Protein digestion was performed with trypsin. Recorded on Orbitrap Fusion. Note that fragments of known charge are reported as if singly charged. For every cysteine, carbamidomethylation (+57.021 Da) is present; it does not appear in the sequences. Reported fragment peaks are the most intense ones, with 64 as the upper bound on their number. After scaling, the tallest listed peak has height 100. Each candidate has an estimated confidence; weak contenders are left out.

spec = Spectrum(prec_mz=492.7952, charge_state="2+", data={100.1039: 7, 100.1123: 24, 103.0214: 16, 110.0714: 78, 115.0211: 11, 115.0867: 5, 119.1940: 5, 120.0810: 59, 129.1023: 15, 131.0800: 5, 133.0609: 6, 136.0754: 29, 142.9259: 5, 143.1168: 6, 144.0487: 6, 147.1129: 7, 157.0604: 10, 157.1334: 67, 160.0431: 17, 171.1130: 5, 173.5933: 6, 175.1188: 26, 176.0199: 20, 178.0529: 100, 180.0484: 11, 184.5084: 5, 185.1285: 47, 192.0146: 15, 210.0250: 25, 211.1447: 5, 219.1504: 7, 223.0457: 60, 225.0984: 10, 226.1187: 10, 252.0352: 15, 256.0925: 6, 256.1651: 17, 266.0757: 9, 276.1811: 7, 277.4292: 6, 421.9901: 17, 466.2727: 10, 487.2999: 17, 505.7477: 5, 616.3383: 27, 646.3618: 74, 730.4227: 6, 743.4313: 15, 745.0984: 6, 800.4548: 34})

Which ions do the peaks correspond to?
* 175.1188 = y1
* 487.2999 = y4
* 616.3383 = y5
* 800.4548 = y7
* 185.1285 = b2
* 256.1651 = b3
* 157.1334 = a2

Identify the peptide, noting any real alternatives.
ALAIEAQLR (high, 95%)

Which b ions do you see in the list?
b2 and b3.